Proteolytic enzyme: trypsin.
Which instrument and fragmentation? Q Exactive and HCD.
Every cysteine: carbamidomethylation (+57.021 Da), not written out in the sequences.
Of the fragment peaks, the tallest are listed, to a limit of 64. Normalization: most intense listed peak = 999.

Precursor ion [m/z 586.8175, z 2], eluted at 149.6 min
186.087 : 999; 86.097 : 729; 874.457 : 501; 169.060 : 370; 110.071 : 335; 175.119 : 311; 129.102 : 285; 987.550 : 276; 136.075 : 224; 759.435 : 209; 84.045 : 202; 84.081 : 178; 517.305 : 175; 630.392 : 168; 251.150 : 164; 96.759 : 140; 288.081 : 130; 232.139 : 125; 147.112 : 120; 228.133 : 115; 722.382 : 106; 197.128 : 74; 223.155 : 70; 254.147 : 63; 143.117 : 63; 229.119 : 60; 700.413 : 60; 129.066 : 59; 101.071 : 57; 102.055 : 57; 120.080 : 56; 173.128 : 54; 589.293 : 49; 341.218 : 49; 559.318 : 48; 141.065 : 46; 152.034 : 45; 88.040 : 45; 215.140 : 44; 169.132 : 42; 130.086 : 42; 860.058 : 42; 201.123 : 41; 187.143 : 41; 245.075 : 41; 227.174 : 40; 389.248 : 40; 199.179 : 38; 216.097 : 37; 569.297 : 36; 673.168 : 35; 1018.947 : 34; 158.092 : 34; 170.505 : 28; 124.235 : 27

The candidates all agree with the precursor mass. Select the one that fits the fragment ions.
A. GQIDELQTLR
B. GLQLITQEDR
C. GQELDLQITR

Final answer: A, GQIDELQTLR. b and y ions with a match: 8 for A, 2 for B and 6 for C.

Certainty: 99%
Identified fragments: 84.05 = E-H2O immonium; 86.10 = L/I immonium; 88.04 = D immonium; 101.07 = Q immonium; 102.06 = E immonium; 158.09 = a2; 169.06 = b2-NH3; 175.12 = y1; 186.09 = b2; 187.14 = int. TL-CO; 197.13 = int. TL-H2O; 201.12 = int. ID-CO; 215.14 = int. TL; 229.12 = int. ID; 245.08 = int. DE; 389.25 = y3; 517.31 = y4; 630.39 = y5; 759.44 = y6; 874.46 = y7; 987.55 = y8